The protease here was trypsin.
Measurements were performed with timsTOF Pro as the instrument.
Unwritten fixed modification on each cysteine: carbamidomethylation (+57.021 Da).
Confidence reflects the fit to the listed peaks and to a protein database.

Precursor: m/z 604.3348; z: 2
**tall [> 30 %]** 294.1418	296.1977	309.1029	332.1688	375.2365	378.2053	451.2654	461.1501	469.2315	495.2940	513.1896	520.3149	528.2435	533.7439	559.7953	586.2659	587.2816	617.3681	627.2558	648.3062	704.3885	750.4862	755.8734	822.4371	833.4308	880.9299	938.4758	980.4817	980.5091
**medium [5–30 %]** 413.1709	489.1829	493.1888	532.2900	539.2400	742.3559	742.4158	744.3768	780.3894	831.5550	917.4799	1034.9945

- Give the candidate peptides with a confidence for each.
    VKFESELSIR, probability 0.99

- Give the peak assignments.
  b3 375.24; y5 617.37; y6 704.39; b7 833.43; y8 980.51

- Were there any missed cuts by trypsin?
  1 missed: after K2.

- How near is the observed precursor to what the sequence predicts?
  m/z calculated: 604.3377. Resulting error: -4.8 ppm.

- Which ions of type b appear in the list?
  b3 and b7.